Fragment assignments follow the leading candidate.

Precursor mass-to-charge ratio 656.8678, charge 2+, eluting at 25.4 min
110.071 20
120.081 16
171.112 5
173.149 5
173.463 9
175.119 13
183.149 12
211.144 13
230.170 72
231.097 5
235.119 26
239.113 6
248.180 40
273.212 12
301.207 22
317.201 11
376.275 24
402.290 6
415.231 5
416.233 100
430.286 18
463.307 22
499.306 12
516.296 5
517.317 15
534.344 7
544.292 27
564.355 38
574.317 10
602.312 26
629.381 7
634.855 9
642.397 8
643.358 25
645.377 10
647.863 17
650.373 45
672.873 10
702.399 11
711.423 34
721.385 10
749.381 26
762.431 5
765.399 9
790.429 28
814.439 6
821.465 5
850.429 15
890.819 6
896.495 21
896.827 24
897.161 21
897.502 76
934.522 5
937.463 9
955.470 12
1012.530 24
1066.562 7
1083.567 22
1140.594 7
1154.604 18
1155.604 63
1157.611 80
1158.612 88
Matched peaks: y1 +K[TMT6plex] (376.28) | y2 +S (463.31) | y3 +T (564.36) | y4 +F (711.42) | y5 +W (897.50) | y6 +D (1012.53) | b1 +[TMT6plex]-A (301.21) | b2 +D (416.23) | b3 +W (602.31) | b4 +F (749.38) | b5 +T (850.43) | b6 +S (937.46) | a1 (273.21) | a3 (574.32) | a4 (721.39) | precursor-18^2+ (647.86) | F immonium (120.08) | intact tag (230.17)
Ranking:
* [TMT6plex]-ADWFTSK[TMT6plex] [0.99]
Precursor error: -1.4 ppm
Explained intensity: 40%
Bond coverage: 6 of 6
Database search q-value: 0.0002
Source protein: Phosphatase PP2A regulatory subunit A/Splicing factor 3B subunit 1-like HEAT repeat domain-containing protein (CTHT_0026380, G0S6I9)
Protein positions: 138-144
Protein's organism: Chaetomium thermophilum
Precursor neutral mass: 1311.721 Da
Residues the ladder does not order: none

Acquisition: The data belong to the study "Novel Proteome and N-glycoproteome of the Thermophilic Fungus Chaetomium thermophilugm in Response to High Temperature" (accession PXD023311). The sample under study is from Thermochaetoides thermophila. The sample: strain: CGMCC 3.17990; material: mycelium; medium: CCM medium; time: 3 days growth; temperature: 30, 50 and 55 °C mixed in one TMT set; fraction: 15. enzyme=trypsin. MS2 spectra: HCD, acquired on Q Exactive Plus.